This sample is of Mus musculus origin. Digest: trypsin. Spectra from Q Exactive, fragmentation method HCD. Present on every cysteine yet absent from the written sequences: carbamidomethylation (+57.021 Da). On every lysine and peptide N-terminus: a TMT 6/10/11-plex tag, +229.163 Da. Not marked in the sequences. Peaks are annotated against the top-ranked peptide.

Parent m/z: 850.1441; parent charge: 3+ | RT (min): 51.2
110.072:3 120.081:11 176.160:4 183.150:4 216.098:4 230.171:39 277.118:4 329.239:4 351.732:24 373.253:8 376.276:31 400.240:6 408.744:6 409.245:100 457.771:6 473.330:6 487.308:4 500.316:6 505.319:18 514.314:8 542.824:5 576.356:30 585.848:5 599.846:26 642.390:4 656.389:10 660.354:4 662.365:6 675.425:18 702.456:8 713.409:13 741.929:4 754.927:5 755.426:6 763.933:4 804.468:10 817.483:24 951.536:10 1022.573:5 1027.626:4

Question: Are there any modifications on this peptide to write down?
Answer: No, none to report.

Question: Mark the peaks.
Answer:
376.276 y1
505.319 y2
576.356 y3
675.425 y4
804.468 y5
951.536 y6
1022.573 y7
702.456 b2
351.732 b2^2+
817.483 b3
409.245 b3^2+
457.771 b4^2+
1027.626 b5
514.314 b5^2+
542.824 b6^2+
599.846 b7^2+
656.389 b8^2+
713.409 b9^2+
763.933 b10^2+
487.308 y2-H2O
400.240 b3-H2O^2+
754.927 b10-H2O^2+
755.426 b10-NH3^2+
216.098 int. NT
277.118 int. FE
120.081 immonium F
230.171 cleaved tag

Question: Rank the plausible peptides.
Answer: KDDPIGNLNTAFEVAEK [firm, 99%]

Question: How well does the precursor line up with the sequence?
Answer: The theoretical m/z is 850.1457, which gives an error of -1.9 ppm.

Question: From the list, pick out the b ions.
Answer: b2, b3, b4, b5, b6, b7, b8, b9 and b10.